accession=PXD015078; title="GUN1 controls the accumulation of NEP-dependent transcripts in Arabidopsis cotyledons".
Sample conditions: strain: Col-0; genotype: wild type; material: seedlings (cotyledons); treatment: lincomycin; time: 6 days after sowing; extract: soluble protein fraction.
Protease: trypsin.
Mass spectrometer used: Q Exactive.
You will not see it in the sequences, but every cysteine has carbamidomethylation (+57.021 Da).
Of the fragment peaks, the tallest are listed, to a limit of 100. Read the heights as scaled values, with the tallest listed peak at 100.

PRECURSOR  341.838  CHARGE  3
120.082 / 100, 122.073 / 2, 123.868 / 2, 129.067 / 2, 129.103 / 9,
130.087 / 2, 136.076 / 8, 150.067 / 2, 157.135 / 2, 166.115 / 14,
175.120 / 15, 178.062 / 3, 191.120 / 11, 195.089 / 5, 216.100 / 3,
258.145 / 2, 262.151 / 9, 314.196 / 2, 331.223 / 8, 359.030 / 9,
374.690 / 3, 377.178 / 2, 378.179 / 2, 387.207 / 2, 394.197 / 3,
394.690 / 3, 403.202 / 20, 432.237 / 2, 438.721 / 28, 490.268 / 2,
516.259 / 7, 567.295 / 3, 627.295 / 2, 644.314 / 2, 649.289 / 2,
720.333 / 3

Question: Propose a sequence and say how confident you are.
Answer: FAGSQSDRR (98%)

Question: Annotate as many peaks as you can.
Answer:
imm. F 120.082
int(AG) 129.067
y2++ 166.115
y1 175.120
a2 191.120
int(SQ) 216.100
y2-NH3 314.196
y2 331.223
y6++ 374.690
y7-H2O++ 394.197
y7-NH3++ 394.690
y7++ 403.202
y8++ 438.721
y4-NH3 516.259
y5-NH3 644.314